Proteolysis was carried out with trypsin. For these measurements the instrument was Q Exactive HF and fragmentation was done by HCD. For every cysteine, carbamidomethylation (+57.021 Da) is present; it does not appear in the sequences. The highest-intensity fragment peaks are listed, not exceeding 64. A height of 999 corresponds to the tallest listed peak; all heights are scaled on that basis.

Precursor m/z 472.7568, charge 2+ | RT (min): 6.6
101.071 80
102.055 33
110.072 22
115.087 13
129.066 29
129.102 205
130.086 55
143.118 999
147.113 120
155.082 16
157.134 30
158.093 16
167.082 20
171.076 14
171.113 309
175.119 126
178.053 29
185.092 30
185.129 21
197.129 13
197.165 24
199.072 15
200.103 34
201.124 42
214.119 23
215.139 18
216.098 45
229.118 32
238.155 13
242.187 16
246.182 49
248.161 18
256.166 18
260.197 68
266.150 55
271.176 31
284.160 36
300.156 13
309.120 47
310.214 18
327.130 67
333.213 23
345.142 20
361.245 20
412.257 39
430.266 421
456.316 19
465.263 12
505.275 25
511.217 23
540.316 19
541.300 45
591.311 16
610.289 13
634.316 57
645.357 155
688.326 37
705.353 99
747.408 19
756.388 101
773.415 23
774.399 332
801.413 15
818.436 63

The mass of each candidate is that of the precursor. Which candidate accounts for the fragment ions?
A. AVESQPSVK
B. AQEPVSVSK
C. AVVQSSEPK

Best fit: A

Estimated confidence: 99%
Assignments:
| m/z | ion |
|---|---|
| 101.071 | Q immonium |
| 102.055 | E immonium |
| 129.102 | y(1)-H2O |
| 130.086 | y(1)-NH3 |
| 143.118 | a(2) |
| 147.113 | y(1) |
| 167.082 | internal-PS-H2O |
| 171.113 | b(2) |
| 185.092 | internal-PS |
| 201.124 | internal-VE-CO |
| 216.098 | internal-SQ |
| 229.118 | internal-VE |
| 246.182 | y(2) |
| 266.150 | internal-PSV-H2O |
| 284.160 | internal-PSV |
| 300.156 | b(3) |
| 327.130 | internal-ESQ-H2O |
| 333.213 | y(3) |
| 345.142 | internal-ESQ |
| 412.257 | y(4)-H2O |
| 430.266 | y(4) |
| 540.316 | y(5)-H2O |
| 541.300 | y(5)-NH3 |
| 645.357 | y(6) |
| 756.388 | y(7)-H2O |
| 774.399 | y(7) |